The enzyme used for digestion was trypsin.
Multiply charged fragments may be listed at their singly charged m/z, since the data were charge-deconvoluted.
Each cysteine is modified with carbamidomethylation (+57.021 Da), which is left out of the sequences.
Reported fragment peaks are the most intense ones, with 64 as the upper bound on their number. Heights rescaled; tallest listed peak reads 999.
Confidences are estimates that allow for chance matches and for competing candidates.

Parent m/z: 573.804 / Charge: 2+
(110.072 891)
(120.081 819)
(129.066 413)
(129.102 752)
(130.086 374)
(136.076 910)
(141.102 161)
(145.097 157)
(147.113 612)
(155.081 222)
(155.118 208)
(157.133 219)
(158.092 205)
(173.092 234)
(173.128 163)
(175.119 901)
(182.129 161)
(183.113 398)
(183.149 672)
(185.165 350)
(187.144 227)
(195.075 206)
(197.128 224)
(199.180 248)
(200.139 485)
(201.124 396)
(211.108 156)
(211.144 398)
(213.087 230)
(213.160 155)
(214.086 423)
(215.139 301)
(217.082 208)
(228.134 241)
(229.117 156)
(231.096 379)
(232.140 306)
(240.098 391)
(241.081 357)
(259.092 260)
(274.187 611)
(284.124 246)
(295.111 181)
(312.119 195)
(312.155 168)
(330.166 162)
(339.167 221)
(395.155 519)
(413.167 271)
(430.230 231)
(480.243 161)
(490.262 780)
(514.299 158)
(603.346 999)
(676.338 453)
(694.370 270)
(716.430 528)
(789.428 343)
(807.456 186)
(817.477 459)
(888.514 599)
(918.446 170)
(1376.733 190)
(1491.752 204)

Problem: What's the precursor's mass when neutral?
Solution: The value is 1145.593 Da, the product of (m/z − 1.00728) and 2.

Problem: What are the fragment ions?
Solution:
m/z 175.12: y1 +R
m/z 274.19: y2 +V
m/z 490.26: y4 +SE
m/z 603.35: y5 +I
m/z 716.43: y6 +L
m/z 817.48: y7 +T
m/z 888.51: y8 +A
m/z 259.09: b2 +EE
m/z 158.09: y1-NH3
m/z 241.08: b2-H2O
m/z 312.12: b3-H2O
m/z 413.17: b4-H2O
m/z 231.10: a2
m/z 312.16: int(ISE-H2O)
m/z 330.17: int(ISE)

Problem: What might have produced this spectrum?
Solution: EEATLISEVR (prob. 99%)